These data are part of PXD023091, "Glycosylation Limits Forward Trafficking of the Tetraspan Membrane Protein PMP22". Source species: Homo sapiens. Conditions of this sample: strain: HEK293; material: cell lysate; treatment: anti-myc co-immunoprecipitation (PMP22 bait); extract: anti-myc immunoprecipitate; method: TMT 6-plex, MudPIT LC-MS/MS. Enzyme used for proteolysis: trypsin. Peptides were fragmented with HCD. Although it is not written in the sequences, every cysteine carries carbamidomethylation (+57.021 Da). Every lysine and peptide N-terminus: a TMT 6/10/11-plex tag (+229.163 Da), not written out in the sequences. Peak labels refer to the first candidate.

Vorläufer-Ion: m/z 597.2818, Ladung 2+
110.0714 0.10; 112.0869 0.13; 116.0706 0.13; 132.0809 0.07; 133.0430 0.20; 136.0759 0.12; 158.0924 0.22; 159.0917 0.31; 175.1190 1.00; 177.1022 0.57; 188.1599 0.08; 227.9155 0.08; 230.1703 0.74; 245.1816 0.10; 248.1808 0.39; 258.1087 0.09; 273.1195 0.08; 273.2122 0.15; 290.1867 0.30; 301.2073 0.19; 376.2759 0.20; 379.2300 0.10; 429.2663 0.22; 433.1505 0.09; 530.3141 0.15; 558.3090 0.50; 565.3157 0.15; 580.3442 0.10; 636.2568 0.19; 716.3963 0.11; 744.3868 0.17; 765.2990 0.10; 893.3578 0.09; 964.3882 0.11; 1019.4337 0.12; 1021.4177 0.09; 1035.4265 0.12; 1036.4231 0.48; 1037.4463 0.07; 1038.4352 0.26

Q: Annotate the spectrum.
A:
- y1, 175.1190
- y4, 636.2568
- y5, 765.2990
- y6, 893.3578
- b1, 301.2073
- b2, 429.2663
- b3, 558.3090
- b4, 744.3868
- y1-NH3, 158.0924
- y2-NH3, 273.1195
- y3-NH3, 433.1505
- a1, 273.2122
- a3, 530.3141
- a4, 716.3963
- int QE, 258.1087
- imm(R-NH3), 112.0869
- imm(C(cam)), 133.0430
- imm(W), 159.0917
- tag ion, 230.1703

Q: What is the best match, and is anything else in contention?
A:
#1 AQEWCDR | 99%

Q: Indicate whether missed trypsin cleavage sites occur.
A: Missed cleavages: none.

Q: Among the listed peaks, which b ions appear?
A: b1, b2, b3 and b4.

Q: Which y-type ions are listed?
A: y1, y4, y5 and y6.